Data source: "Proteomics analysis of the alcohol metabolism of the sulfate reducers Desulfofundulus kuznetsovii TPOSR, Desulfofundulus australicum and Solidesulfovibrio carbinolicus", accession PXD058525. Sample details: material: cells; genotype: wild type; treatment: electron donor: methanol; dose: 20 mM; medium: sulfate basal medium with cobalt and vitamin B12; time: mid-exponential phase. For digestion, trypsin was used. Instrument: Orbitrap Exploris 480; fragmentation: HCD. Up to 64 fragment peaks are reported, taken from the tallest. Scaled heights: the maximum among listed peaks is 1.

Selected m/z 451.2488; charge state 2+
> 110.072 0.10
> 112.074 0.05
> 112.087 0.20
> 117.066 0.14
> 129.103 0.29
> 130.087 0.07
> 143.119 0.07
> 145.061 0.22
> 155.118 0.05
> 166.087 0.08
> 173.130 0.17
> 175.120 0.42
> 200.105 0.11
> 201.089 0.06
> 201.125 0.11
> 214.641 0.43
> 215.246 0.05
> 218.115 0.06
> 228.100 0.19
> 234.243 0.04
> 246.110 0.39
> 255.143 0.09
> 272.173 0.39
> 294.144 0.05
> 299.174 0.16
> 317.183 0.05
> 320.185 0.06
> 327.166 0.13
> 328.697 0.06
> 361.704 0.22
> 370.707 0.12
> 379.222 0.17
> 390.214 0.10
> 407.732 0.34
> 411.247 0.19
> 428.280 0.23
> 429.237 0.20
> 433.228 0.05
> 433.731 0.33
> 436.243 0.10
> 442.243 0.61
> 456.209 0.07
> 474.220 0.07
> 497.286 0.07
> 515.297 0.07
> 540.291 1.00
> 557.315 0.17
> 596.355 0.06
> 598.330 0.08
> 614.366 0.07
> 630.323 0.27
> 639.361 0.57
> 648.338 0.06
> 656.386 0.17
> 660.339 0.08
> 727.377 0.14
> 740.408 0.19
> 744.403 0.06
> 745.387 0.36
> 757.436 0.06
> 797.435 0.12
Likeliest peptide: SGTVERPR - secure
Mods: none
Calculated monoisotopic mass: 900.4777 Da
Neutral mass: 900.483 Da
Cleavage: one end was not made by the enzyme
Ions assigned: 540.291 y4-17 | 442.243 p-18^2 | 639.361 y5-17 | 175.120 y1 | 272.173 y2 | 246.110 b3 | 407.732 y7^2 | 630.323 b6 | 428.280 y3 | 145.061 b2 | 112.087 immonium R-17 | 228.100 b3-18 | 411.247 y3-17 | 740.408 y6-17 | 656.386 y5 | 379.222 y6^2 | 173.130 internal-TV-28 | 557.315 y4 | 727.377 b7 | 117.066 a2 | 327.166 b4-18 | 370.707 y6-17^2 | 797.435 y7-17 | 201.125 internal-TV | 255.143 y2-17 | 474.220 b5 | 456.209 b5-18 | 328.697 y5^2 | 320.185 y5-17^2 | 757.436 y6 | 218.115 a3